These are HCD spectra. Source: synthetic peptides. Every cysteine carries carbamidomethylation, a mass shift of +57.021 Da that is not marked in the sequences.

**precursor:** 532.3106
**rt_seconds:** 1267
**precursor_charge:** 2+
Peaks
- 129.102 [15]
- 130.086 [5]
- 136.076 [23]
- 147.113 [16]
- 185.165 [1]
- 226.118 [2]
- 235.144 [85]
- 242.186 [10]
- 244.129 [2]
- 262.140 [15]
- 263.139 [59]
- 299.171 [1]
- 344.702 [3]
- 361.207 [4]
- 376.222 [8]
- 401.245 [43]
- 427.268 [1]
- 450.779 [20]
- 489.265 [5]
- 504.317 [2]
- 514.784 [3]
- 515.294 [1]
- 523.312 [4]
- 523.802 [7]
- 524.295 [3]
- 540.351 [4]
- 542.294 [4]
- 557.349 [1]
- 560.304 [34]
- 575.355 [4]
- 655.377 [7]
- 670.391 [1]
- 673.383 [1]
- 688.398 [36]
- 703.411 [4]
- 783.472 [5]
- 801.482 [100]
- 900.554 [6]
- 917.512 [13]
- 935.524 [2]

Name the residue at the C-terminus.
Lysine (K).

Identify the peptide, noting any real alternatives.
YVLKAQVDK [near certain, 99%]

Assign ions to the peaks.
* 147.113 = y1 +K
* 262.140 = y2 +D
* 361.207 = y3 +V
* 489.265 = y4 +Q
* 560.304 = y5 +A
* 688.398 = y6 +K
* 344.702 = y6++
* 801.482 = y7 +L
* 401.245 = y7++
* 900.554 = y8 +V
* 450.779 = y8++
* 263.139 = b2 +YV
* 376.222 = b3 +L
* 504.317 = b4 +K
* 575.355 = b5 +A
* 703.411 = b6 +Q
* 917.512 = b8 +VD
* 129.102 = y1-H2O
* 130.086 = y1-NH3
* 244.129 = y2-H2O
* 542.294 = y5-H2O
* 670.391 = y6-H2O
* 783.472 = y7-H2O
* 557.349 = b5-H2O
* 235.144 = a2
* 523.802 = prec-NH3++
* 242.186 = int. LK
* 299.171 = int. AQV
* 427.268 = int. KAQV
* 136.076 = immonium Y